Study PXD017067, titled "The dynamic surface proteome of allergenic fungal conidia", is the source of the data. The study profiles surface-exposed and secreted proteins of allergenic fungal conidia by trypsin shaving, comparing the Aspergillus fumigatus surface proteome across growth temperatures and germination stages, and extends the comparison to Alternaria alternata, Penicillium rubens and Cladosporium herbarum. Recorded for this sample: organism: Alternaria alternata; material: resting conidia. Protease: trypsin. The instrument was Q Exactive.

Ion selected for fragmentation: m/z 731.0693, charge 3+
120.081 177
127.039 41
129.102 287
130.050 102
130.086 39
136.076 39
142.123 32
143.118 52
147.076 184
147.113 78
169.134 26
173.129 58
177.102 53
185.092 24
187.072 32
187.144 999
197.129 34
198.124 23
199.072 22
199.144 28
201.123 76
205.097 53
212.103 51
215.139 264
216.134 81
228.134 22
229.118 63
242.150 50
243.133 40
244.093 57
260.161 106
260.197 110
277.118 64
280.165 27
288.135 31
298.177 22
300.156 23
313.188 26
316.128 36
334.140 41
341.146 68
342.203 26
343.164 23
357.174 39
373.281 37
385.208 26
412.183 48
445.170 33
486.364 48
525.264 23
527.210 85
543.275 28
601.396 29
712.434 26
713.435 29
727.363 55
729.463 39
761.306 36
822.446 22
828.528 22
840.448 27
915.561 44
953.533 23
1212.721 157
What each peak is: 120.081 (immonium F), 129.102 (y1-H2O), 130.086 (y1-NH3), 147.113 (y1), 173.129 (int. SL-CO), 177.102 (int. GF-CO), 185.092 (int. PS), 187.072 (int. EG), 187.144 (y3^2), 197.129 (b2-H2O), 198.124 (int. SK-H2O), 201.123 (int. SL), 205.097 (int. GF), 215.139 (b2), 216.134 (int. SK), 228.134 (int. VQ), 229.118 (int. DL), 243.133 (int. LE), 244.093 (int. QD), 260.197 (y2), 277.118 (int. FE), 280.165 (int. PSL-H2O), 298.177 (int. PSL), 300.156 (int. LEG), 313.188 (int. SKP), 316.128 (int. EGF-H2O), 334.140 (int. EGF), 342.203 (int. DLI), 343.164 (int. VQD), 357.174 (int. QDL), 373.281 (y3), 385.208 (int. PSLS), 486.364 (y4), 601.396 (y5), 828.528 (y7), 915.561 (y8), 1212.721 (y11)
Best match: TLEGFESSKPSLSVQDLILK (very high)
Formula: C98H163N23O33
Monoisotopic mass: 2190.1784 Da
Matched intensity: 71%
Bonds covered: 9 of 19
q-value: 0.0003
Measured neutral mass: 2190.186 Da